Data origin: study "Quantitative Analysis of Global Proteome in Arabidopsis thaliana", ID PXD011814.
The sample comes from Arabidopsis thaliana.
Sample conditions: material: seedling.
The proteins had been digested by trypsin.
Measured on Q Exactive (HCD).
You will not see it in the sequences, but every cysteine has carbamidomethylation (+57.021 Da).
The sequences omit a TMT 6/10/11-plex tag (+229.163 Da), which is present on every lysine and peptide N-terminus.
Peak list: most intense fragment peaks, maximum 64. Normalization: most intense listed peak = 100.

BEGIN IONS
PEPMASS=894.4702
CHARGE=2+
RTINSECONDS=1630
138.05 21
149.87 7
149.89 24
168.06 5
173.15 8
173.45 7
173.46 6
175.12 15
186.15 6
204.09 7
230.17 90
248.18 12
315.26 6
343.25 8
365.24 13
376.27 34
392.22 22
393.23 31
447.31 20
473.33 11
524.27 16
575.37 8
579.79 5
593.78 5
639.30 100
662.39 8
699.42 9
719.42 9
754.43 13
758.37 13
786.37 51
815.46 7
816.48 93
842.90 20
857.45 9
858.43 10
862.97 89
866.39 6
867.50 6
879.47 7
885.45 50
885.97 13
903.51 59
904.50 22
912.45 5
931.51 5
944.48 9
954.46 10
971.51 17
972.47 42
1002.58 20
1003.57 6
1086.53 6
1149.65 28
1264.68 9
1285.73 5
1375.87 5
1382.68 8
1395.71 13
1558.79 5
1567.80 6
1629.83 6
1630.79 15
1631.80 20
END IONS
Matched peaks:
b3 639.30
y6 816.48
cleaved tag 230.17
y7 903.51
b4 786.37
b5 885.45
b6 972.47
y1 376.27
b1 393.23
y9 1149.65
y2 447.31
y8 1002.58
b2 524.27
y11 1395.71
precursor-17^2+ 885.97
a4 758.37
a1 365.24
b6-18 954.46
a5 857.45
y10 1264.68
y5 719.42
y3 575.37
y4 662.39
Peptide: YMDFVSPGSQAK
Assignment confidence: 0.99
Modifications: only the fixed ones
Monoisotopic mass: 1786.9330 Da
Precursor error: -4.0 ppm
Bond coverage: 11 of 11
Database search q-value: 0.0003
Observed mass: 1786.926 Da
Stretches of unproven order: none